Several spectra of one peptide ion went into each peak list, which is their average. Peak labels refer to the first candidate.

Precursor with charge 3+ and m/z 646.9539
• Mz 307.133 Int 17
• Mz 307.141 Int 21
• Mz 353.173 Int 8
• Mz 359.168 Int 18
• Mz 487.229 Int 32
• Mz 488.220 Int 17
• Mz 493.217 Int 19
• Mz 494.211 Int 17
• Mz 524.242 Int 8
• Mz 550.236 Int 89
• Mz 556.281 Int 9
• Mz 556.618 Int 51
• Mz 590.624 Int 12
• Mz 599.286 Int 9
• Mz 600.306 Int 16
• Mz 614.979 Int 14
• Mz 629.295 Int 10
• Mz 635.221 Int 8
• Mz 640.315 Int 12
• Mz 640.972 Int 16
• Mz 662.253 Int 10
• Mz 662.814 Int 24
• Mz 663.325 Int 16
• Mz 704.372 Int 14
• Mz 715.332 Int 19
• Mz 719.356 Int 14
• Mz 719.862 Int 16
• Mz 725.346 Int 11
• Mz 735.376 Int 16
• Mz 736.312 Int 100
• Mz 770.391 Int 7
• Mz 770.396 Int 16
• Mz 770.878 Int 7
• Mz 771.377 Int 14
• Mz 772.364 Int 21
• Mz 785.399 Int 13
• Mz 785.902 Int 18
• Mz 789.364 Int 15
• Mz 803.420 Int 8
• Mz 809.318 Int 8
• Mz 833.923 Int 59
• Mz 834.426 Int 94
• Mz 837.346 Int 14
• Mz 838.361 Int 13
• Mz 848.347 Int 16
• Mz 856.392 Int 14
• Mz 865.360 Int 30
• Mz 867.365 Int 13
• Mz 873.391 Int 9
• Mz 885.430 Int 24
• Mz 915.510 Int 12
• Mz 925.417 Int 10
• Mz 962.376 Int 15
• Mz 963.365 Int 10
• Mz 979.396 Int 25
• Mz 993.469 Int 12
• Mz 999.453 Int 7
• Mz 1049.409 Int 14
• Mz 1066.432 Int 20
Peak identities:
307.141	y2
493.217	y3
550.236	y4
736.312	y5
865.360	y6
979.396	y7
1066.432	y8
359.168	b3
487.229	b4
600.306	b5
715.332	b6
772.364	b7
873.391	b8
848.347	y6-NH3
962.376	y7-NH3
1049.409	y8-NH3
856.392	b8-NH3
963.365	y7-NH3 iso1
First choice: MVQQLDGTSNEWGWC(cam)K
Confidence: 0.99
Bond coverage: 12 of 15 | From protein: Enolase 1 (ENO1, P26301) | Position in protein: 94-109 | Protein's organism: Zea mays | Order not fixed by the main ion series: M1-Q3, C15-K16

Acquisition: Sample origin: Zea mays. Fragmentation | CID.